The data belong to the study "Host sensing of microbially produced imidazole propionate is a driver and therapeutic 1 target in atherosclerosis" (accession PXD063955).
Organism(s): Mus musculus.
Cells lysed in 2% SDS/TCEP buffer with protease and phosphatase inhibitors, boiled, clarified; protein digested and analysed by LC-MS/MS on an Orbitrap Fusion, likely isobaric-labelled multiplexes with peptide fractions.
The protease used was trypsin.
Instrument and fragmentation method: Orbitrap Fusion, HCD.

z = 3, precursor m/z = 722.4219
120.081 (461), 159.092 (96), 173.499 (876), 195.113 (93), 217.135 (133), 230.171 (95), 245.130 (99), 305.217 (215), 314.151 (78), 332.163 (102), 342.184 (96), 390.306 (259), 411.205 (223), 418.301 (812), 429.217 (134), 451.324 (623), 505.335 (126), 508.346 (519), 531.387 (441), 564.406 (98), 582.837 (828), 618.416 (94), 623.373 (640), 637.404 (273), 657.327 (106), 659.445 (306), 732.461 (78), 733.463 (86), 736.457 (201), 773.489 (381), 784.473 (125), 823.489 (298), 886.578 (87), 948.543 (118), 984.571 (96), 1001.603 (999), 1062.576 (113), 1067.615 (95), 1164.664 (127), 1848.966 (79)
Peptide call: [TMTpro]-ILQNLDPPFSIDGK[TMTpro]
ID confidence: near certain
PTMs: a TMTpro tag on the N-terminus and a TMTpro tag on K14 | Formula: C87[13C]14H163N19[15N]4O28 | Monoisotopic mass: 2164.2389 Da | Intensity explained: 77% | Cleavages seen: 12 of 13 | Taxon: Mus musculus | Observed mass: 2164.244 Da | Order not shown by the fragments: P8-F9
What each peak is:
| m/z | ion |
|---|---|
| 451.324 | y1 |
| 508.346 | y2 |
| 623.373 | y3 |
| 736.457 | y4 |
| 823.489 | y5 |
| 1067.615 | y7 |
| 1164.664 | y8 |
| 582.837 | y8++ |
| 418.301 | b1 |
| 531.387 | b2 |
| 659.445 | b3 |
| 773.489 | b4 |
| 886.578 | b5 |
| 1001.603 | b6 |
| 984.571 | b6-NH3 |
| 390.306 | a1 |
| 195.113 | internal-PP |
| 217.135 | internal-PF-CO |
| 245.130 | internal-PF |
| 314.151 | internal-PFS-H2O |
| 332.163 | internal-PFS |
| 342.184 | internal-PPF |
| 429.217 | internal-PPFS |
| 657.327 | internal-PPFSID |
| 120.081 | immonium F |
| 305.217 | tag ion |